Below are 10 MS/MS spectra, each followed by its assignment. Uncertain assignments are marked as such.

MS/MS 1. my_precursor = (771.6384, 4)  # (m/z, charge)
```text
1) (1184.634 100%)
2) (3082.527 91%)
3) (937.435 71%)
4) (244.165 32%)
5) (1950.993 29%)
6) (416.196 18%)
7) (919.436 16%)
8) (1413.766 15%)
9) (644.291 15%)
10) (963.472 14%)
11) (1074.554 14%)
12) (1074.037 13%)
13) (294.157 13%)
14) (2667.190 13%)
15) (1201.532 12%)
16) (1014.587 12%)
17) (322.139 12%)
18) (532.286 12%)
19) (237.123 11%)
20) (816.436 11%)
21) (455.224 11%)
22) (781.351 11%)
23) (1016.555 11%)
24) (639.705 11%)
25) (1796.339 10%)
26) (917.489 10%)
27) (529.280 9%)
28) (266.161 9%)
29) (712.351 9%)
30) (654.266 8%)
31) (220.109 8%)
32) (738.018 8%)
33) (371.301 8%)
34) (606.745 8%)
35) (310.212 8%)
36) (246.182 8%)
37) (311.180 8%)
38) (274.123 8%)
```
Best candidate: [Carbamidomethyl]-VHKEDDGVPVIC[Carbamidomethyl]QVEHPAVTGNLQTQR
Confidence in the match: 20%
Not ruled out: VH[Carbamidomethyl]KEDDGVPVIC[Carbamidomethyl]QVEHPAVTGNLQTQR 15%
Same sequence; the site is what is uncertain.
Peak assignments (best match):
```text
1) (1184.634 100%) y11
2) (3082.527 91%) ?
3) (937.435 71%) b8
4) (244.165 32%) ?
5) (1950.993 29%) y17
6) (416.196 18%) ?
7) (919.436 16%) ?
8) (1413.766 15%) ?
9) (644.291 15%) ?
10) (963.472 14%) ?
11) (1074.554 14%) ?
12) (1074.037 13%) ?
13) (294.157 13%) b2
14) (2667.190 13%) ?
15) (1201.532 12%) ?
16) (1014.587 12%) ?
17) (322.139 12%) ?
18) (532.286 12%) y4
19) (237.123 11%) ?
20) (816.436 11%) y7
21) (455.224 11%) ?
22) (781.351 11%) b6
23) (1016.555 11%) y9
24) (639.705 11%) ?
25) (1796.339 10%) ?
26) (917.489 10%) y8
27) (529.280 9%) ?
28) (266.161 9%) a2
29) (712.351 9%) ?
30) (654.266 8%) ?
31) (220.109 8%) ?
32) (738.018 8%) ?
33) (371.301 8%) ?
34) (606.745 8%) ?
35) (310.212 8%) internal PVI
36) (246.182 8%) ?
37) (311.180 8%) ?
38) (274.123 8%) internal IC[Carbamidomethyl]
```

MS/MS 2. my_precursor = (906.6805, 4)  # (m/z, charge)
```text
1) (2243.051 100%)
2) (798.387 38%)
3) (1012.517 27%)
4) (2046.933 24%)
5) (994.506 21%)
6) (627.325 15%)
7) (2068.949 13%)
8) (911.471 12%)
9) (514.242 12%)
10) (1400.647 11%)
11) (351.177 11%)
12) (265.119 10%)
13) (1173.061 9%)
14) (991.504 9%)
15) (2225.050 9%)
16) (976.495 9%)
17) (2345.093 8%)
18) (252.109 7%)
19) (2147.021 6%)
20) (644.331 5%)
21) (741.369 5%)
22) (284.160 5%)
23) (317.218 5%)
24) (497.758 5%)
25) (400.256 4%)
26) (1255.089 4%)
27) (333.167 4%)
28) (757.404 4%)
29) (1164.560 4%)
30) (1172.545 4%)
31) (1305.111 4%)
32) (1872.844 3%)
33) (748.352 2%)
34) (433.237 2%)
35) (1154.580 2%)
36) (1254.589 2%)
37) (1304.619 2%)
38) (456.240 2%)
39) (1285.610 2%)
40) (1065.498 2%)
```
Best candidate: unknown

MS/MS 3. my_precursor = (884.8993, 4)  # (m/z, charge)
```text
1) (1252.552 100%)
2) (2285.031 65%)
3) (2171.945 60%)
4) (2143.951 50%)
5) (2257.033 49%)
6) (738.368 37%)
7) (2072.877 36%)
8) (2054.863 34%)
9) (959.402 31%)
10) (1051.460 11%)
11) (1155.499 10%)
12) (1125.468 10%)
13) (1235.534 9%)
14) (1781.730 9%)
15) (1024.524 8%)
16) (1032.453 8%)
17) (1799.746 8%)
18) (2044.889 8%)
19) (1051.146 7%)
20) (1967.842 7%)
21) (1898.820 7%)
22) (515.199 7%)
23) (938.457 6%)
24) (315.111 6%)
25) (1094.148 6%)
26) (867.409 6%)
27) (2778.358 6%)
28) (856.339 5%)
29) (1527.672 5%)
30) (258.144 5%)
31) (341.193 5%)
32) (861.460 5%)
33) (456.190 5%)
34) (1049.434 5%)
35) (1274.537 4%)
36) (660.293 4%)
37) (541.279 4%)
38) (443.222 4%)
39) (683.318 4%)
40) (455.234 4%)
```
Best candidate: SAVQGPPERDLC[Carbamidomethyl]GC[Carbamidomethyl]YSVSSVLPGC[Carbamidomethyl]AEPWNHGK + a sodium ion in place of a proton (+21.982 Da) (site open)
Confidence in the match: 40%
Not ruled out: nothing close
Peak assignments:
```text
1) (1252.552 100%) y11
2) (2285.031 65%) b21
3) (2171.945 60%) b20
4) (2143.951 50%) a20
5) (2257.033 49%) a21
6) (738.368 37%) y6
7) (2072.877 36%) b19
8) (2054.863 34%) b19-H2O
9) (959.402 31%) ?
10) (1051.460 11%) ?
11) (1155.499 10%) y10
12) (1125.468 10%) ?
13) (1235.534 9%) y11-NH3
14) (1781.730 9%) b16-H2O
15) (1024.524 8%) ?
16) (1032.453 8%) ?
17) (1799.746 8%) b16
18) (2044.889 8%) a19
19) (1051.146 7%) ?
20) (1967.842 7%) b18-H2O
21) (1898.820 7%) b17
22) (515.199 7%) ?
23) (938.457 6%) ?
24) (315.111 6%) internal PGC[Carbamidomethyl]
25) (1094.148 6%) ?
26) (867.409 6%) y7
27) (2778.358 6%) ?
28) (856.339 5%) ?
29) (1527.672 5%) ?
30) (258.144 5%) b3
31) (341.193 5%) y3
32) (861.460 5%) ?
33) (456.190 5%) ?
34) (1049.434 5%) ?
35) (1274.537 4%) ?
36) (660.293 4%) ?
37) (541.279 4%) ?
38) (443.222 4%) b5
39) (683.318 4%) y12²⁺
40) (455.234 4%) y4
```

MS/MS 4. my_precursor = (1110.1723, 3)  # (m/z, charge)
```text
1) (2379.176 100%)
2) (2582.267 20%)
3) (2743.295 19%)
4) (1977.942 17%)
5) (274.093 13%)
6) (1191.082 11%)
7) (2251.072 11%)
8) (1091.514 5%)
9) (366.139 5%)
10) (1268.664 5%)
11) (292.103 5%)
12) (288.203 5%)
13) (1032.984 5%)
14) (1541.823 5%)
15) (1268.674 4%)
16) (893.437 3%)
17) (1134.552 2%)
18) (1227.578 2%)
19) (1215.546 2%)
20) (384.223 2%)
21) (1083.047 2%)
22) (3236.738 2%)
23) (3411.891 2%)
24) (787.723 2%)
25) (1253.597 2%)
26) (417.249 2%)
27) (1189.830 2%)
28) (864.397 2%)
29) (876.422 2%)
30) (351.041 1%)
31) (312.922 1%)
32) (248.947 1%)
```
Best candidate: VETDMENEKVSEGAETKEEETGEVVDLSAAT via the M+2 peak
Confidence in the match: 60%
Not ruled out: MPSDSDDSLTKKMESHC[Carbamidomethyl]VAQAGVQWHDLR 15%
The fragments do not clearly separate these candidates.
Peak assignments (best match):
```text
1) (2379.176 100%) y23
2) (2582.267 20%) ?
3) (2743.295 19%) ?
4) (1977.942 17%) ?
5) (274.093 13%) ?
6) (1191.082 11%) ?
7) (2251.072 11%) y22
8) (1091.514 5%) ?
9) (366.139 5%) ?
10) (1268.664 5%) ?
11) (292.103 5%) ?
12) (288.203 5%) ?
13) (1032.984 5%) y20²⁺
14) (1541.823 5%) ?
15) (1268.674 4%) ?
16) (893.437 3%) ?
17) (1134.552 2%) ?
18) (1227.578 2%) ?
19) (1215.546 2%) ?
20) (384.223 2%) ?
21) (1083.047 2%) ?
22) (3236.738 2%) ?
23) (3411.891 2%) ?
24) (787.723 2%) ?
25) (1253.597 2%) ?
26) (417.249 2%) ?
27) (1189.830 2%) ?
28) (864.397 2%) ?
29) (876.422 2%) ?
30) (351.041 1%) ?
31) (312.922 1%) ?
32) (248.947 1%) ?
```

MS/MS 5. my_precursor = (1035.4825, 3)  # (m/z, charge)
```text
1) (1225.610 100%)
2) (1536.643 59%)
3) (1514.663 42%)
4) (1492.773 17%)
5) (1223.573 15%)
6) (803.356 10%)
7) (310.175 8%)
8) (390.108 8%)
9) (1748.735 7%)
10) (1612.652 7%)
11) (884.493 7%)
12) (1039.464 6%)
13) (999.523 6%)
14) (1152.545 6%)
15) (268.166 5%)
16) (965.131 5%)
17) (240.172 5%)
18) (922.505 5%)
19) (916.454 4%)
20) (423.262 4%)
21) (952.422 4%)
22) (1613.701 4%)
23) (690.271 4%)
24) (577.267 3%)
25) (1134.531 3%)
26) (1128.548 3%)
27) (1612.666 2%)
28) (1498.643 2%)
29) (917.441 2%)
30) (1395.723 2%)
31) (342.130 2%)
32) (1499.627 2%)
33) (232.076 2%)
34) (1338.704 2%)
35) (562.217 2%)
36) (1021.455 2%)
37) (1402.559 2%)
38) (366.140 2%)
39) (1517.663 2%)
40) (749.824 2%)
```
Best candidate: LPHC[Carbamidomethyl]VSEESLAC[Carbamidomethyl]DNPGLPEN[Deamidated]GYQILYK
Confidence in the match: 99%
Not ruled out: nothing close
Modified residues: carbamidomethylation on C4, carbamidomethylation on C12 and deamidation on N20 | Order taken from the database: L1-E8, C12-D13, G21-I24, Y26-K27
Peak assignments:
```text
1) (1225.610 100%) y10
2) (1536.643 59%) ?
3) (1514.663 42%) ?
4) (1492.773 17%) y13
5) (1223.573 15%) b11
6) (803.356 10%) ?
7) (310.175 8%) y2
8) (390.108 8%) internal C[Carbamidomethyl]DN
9) (1748.735 7%) b16-H2O
10) (1612.652 7%) ?
11) (884.493 7%) y7
12) (1039.464 6%) b9
13) (999.523 6%) y8
14) (1152.545 6%) b10
15) (268.166 5%) internal PGL
16) (965.131 5%) ?
17) (240.172 5%) ?
18) (922.505 5%) ?
19) (916.454 4%) ?
20) (423.262 4%) y3
21) (952.422 4%) b8
22) (1613.701 4%) ?
23) (690.271 4%) internal PEN[Deamidated]GYQ
24) (577.267 3%) ?
25) (1134.531 3%) b10-H2O
26) (1128.548 3%) y9
27) (1612.666 2%) b14
28) (1498.643 2%) b13
29) (917.441 2%) ?
30) (1395.723 2%) y12
31) (342.130 2%) internal PEN[Deamidated]
32) (1499.627 2%) ?
33) (232.076 2%) internal AC[Carbamidomethyl]
34) (1338.704 2%) y11
35) (562.217 2%) internal PEN[Deamidated]GY
36) (1021.455 2%) b9-H2O
37) (1402.559 2%) ?
38) (366.140 2%) ?
39) (1517.663 2%) ?
40) (749.824 2%) b13²⁺
```

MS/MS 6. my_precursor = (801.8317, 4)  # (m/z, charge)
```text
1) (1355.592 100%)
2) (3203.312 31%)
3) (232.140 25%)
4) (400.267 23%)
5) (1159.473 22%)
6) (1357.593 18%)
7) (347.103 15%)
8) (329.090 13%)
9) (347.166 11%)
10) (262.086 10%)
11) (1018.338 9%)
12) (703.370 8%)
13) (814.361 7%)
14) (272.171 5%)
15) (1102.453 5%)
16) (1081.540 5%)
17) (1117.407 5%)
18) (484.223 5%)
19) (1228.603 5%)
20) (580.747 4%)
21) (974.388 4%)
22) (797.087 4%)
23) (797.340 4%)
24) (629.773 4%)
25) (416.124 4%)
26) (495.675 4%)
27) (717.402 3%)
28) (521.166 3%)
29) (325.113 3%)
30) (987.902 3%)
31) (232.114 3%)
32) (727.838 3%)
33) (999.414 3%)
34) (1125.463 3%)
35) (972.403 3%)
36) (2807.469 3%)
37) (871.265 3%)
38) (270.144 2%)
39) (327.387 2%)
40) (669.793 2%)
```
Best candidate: EGC[Carbamidomethyl]VC[Carbamidomethyl]DAGFVLSGDTC[Carbamidomethyl]VPVGQC[Carbamidomethyl]GC[Carbamidomethyl]LHDGR with a sodium ion in place of a proton (+21.982 Da) (unlocalised)
Confidence in the match: 90%
Not ruled out: nothing close
Peak assignments:
```text
1) (1355.592 100%) y12
2) (3203.312 31%) ?
3) (232.140 25%) y2
4) (400.267 23%) ?
5) (1159.473 22%) y10
6) (1357.593 18%) ?
7) (347.103 15%) b3
8) (329.090 13%) b3-H2O
9) (347.166 11%) y3
10) (262.086 10%) internal TC[Carbamidomethyl]
11) (1018.338 9%) b9
12) (703.370 8%) ?
13) (814.361 7%) y7
14) (272.171 5%) ?
15) (1102.453 5%) y9
16) (1081.540 5%) ?
17) (1117.407 5%) b10
18) (484.223 5%) y4
19) (1228.603 5%) ?
20) (580.747 4%) ?
21) (974.388 4%) y8
22) (797.087 4%) ?
23) (797.340 4%) p-H2O⁴⁺
24) (629.773 4%) y11²⁺
25) (416.124 4%) ?
26) (495.675 4%) ?
27) (717.402 3%) ?
28) (521.166 3%) ?
29) (325.113 3%) ?
30) (987.902 3%) y18²⁺
31) (232.114 3%) ?
32) (727.838 3%) y13²⁺
33) (999.414 3%) ?
34) (1125.463 3%) ?
35) (972.403 3%) ?
36) (2807.469 3%) ?
37) (871.265 3%) b8
38) (270.144 2%) ?
39) (327.387 2%) ?
40) (669.793 2%) y12-NH3²⁺
```

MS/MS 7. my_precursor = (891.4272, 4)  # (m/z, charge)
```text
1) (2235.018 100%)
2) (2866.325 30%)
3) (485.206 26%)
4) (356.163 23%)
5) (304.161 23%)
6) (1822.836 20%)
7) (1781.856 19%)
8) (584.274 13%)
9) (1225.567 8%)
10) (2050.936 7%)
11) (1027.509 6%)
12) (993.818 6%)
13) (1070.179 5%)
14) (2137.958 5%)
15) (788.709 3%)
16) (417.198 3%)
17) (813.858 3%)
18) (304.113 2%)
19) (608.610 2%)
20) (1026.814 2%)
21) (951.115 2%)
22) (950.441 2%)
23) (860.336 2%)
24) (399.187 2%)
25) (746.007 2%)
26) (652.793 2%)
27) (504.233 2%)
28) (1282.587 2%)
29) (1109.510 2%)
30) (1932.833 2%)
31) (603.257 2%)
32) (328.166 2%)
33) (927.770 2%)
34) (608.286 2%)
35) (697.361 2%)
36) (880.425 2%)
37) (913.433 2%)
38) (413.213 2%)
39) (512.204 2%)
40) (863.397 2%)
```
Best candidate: C[Pyro-carbamidomethyl]IVEVISDTLSKPSPMPVSQEC[Carbamidomethyl]FETLRGDER
Confidence in the match: 40%
Not ruled out: nothing close
Peak assignments:
```text
1) (2235.018 100%) y19
2) (2866.325 30%) y25
3) (485.206 26%) b4
4) (356.163 23%) b3
5) (304.161 23%) y2
6) (1822.836 20%) y15
7) (1781.856 19%) p²⁺
8) (584.274 13%) b5
9) (1225.567 8%) y21²⁺
10) (2050.936 7%) y17
11) (1027.509 6%) ?
12) (993.818 6%) y26³⁺
13) (1070.179 5%) ?
14) (2137.958 5%) y18
15) (788.709 3%) ?
16) (417.198 3%) internal ISDT
17) (813.858 3%) y13²⁺
18) (304.113 2%) internal SDT
19) (608.610 2%) ?
20) (1026.814 2%) ?
21) (951.115 2%) ?
22) (950.441 2%) ?
23) (860.336 2%) ?
24) (399.187 2%) ?
25) (746.007 2%) ?
26) (652.793 2%) ?
27) (504.233 2%) ?
28) (1282.587 2%) y10
29) (1109.510 2%) y19-NH3²⁺
30) (1932.833 2%) ?
31) (603.257 2%) ?
32) (328.166 2%) a3
33) (927.770 2%) ?
34) (608.286 2%) y15³⁺
35) (697.361 2%) b6
36) (880.425 2%) ?
37) (913.433 2%) ?
38) (413.213 2%) ?
39) (512.204 2%) ?
40) (863.397 2%) y14²⁺
```

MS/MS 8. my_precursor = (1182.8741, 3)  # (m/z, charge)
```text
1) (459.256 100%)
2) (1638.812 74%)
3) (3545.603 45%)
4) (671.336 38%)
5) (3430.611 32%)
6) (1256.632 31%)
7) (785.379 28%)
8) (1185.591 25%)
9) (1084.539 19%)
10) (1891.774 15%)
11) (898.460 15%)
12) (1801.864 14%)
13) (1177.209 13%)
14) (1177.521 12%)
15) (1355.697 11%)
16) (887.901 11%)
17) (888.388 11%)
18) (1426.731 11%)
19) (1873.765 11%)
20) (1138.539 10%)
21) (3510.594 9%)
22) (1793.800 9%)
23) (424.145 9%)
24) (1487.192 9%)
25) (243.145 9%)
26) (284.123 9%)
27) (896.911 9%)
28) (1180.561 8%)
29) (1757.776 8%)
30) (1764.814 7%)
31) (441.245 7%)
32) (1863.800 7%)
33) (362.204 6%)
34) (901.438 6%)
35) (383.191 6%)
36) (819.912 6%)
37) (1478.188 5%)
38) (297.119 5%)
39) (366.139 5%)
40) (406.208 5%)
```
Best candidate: QADS[Phospho]GSSEEKQLYNKYPDAVATWLNPDPSQK
Confidence in the match: 30%
Not ruled out: QADSGS[Phospho]SEEKQLYNKYPDAVATWLNPDPSQK 25%; QADSGSS[Phospho]EEKQLYNKYPDAVATWLNPDPSQK 25%
Same sequence; the site is what is uncertain.
Peak assignments (best match):
```text
1) (459.256 100%) y4
2) (1638.812 74%) y15
3) (3545.603 45%) ?
4) (671.336 38%) y6
5) (3430.611 32%) ?
6) (1256.632 31%) y11
7) (785.379 28%) y7
8) (1185.591 25%) y10
9) (1084.539 19%) y9
10) (1891.774 15%) b16-NH3
11) (898.460 15%) y8
12) (1801.864 14%) y16
13) (1177.209 13%) p-NH3³⁺
14) (1177.521 12%) ?
15) (1355.697 11%) y12
16) (887.901 11%) ?
17) (888.388 11%) ?
18) (1426.731 11%) y13
19) (1873.765 11%) ?
20) (1138.539 10%) ?
21) (3510.594 9%) ?
22) (1793.800 9%) ?
23) (424.145 9%) ?
24) (1487.192 9%) ?
25) (243.145 9%) internal NK
26) (284.123 9%) internal PDA
27) (896.911 9%) ?
28) (1180.561 8%) ?
29) (1757.776 8%) ?
30) (1764.814 7%) ?
31) (441.245 7%) y4-H2O
32) (1863.800 7%) ?
33) (362.204 6%) y3
34) (901.438 6%) y16²⁺
35) (383.191 6%) internal PDAV
36) (819.912 6%) y15²⁺
37) (1478.188 5%) ?
38) (297.119 5%) b3-H2O
39) (366.139 5%) ?
40) (406.208 5%) internal YNK
```

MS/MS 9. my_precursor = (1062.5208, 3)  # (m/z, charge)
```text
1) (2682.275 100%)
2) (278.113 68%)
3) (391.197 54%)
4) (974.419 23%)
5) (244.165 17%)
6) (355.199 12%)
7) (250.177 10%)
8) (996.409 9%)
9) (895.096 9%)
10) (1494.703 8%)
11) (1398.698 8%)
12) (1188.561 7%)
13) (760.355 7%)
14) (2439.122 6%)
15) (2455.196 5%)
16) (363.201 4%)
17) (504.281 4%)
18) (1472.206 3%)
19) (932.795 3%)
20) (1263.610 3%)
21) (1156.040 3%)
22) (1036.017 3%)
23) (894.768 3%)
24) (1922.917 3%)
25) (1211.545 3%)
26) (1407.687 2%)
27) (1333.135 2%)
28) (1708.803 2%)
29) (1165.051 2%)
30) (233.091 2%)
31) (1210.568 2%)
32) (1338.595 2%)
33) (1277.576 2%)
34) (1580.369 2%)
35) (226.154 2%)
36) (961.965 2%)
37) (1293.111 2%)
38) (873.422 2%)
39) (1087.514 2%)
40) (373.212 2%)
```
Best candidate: not identified

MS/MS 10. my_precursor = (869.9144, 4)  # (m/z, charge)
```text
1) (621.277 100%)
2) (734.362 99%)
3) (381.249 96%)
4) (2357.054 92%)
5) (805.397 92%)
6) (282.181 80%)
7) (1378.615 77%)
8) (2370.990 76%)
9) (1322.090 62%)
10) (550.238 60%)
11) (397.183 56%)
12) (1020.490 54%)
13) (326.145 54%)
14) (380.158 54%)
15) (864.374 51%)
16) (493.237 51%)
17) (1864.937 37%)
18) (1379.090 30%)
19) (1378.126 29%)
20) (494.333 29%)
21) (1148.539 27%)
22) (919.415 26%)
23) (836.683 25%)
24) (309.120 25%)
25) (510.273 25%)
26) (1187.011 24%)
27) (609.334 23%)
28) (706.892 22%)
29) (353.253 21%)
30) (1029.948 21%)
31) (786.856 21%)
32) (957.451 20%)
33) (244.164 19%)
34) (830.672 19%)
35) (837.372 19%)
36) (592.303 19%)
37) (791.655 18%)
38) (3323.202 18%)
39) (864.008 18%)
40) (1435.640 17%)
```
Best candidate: NNPAIVIIGNNGQIHYDHQN[Deamidated]DGASQALASC[Carbamidomethyl]QR
Confidence in the match: 75%
Not ruled out: NNPAIVIIGNN[Deamidated]GQIHYDHQNDGASQALASC[Carbamidomethyl]QR 5%
Same sequence; the site is what is uncertain.
Peak assignments (best match):
```text
1) (621.277 100%) y5
2) (734.362 99%) y6
3) (381.249 96%) internal PAIV
4) (2357.054 92%) y21
5) (805.397 92%) y7
6) (282.181 80%) internal PAI
7) (1378.615 77%) y13
8) (2370.990 76%) ?
9) (1322.090 62%) ?
10) (550.238 60%) y4
11) (397.183 56%) b4
12) (1020.490 54%) y9
13) (326.145 54%) b3
14) (380.158 54%) b4-NH3
15) (864.374 51%) ?
16) (493.237 51%) b5-NH3
17) (1864.937 37%) ?
18) (1379.090 30%) ?
19) (1378.126 29%) y25²⁺
20) (494.333 29%) internal PAIVI
21) (1148.539 27%) y11
22) (919.415 26%) ?
23) (836.683 25%) ?
24) (309.120 25%) b3-NH3
25) (510.273 25%) b5
26) (1187.011 24%) ?
27) (609.334 23%) b6
28) (706.892 22%) ?
29) (353.253 21%) ?
30) (1029.948 21%) y18²⁺
31) (786.856 21%) ?
32) (957.451 20%) ?
33) (244.164 19%) ?
34) (830.672 19%) ?
35) (837.372 19%) ?
36) (592.303 19%) b6-NH3
37) (791.655 18%) ?
38) (3323.202 18%) ?
39) (864.008 18%) ?
40) (1435.640 17%) ?
```

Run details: The sample is from Homo sapiens. The proteins had been digested by trypsin. MS used: Q Exactive. Fragment peaks have been charge-reduced to 1+ wherever their charge could be determined.